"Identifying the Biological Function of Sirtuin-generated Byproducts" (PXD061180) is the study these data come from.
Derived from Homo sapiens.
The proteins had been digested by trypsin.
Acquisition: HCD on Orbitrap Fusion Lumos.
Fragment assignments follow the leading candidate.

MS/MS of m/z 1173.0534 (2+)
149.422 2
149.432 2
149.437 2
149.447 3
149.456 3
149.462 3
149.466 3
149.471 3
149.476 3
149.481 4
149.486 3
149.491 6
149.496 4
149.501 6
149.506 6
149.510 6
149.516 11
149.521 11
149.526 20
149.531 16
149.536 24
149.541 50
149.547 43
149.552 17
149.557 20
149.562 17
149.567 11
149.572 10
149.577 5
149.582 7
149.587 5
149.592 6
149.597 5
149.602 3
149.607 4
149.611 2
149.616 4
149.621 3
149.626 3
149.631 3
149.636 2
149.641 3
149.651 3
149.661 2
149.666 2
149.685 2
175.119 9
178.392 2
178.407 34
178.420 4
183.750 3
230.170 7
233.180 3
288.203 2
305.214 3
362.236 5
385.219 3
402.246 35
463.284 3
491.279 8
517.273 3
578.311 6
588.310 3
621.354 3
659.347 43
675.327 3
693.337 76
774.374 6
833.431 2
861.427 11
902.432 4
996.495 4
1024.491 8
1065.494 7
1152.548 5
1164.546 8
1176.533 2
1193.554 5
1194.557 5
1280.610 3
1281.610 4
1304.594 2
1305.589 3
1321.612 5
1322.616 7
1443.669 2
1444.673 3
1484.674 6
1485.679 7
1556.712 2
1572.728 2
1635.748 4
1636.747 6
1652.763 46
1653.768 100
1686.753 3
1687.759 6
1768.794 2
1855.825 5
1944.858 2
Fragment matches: 175.119: y1, 288.203: y2, 305.214: cleaved tag, 362.236: b1, 385.219: y3-NH3, 402.246: y3, 463.284: a2, 491.279: b2, 517.273: y4, 578.311: b3, 588.310: y5, 659.347: y6, 675.327: b4-H2O, 693.337: b4, 774.374: y7, 833.431: a6, 861.427: b6, 902.432: y8, 996.495: a7, 1024.491: b7, 1065.494: y9, 1152.548: b8, 1164.546: precursor-NH3 2+, 1176.533: y10-NH3, 1193.554: y10, 1194.557: y10 isotope, 1280.610: b9, 1281.610: b9 isotope, 1304.594: y11-NH3, 1305.589: y11-NH3 isotope, 1321.612: y11, 1322.616: y11 isotope, 1443.669: b10, 1444.673: b10 isotope, 1484.674: y12, 1485.679: y12 isotope, 1635.748: y14-NH3, 1636.747: y14-NH3 isotope, 1652.763: y14, 1686.753: b12
Top hit: (+304.21)-GESDPAYQQYQDAAN(+0.98)NLR, very high, 99%
Formula: C93[13C]7H150N26[15N]2O37
Theoretical neutral mass: 2344.0892 Da
Error: +1.3 ppm
Backbone bonds with an ion: 16 of 17
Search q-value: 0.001
Residues whose order the peaks leave open: P5-A6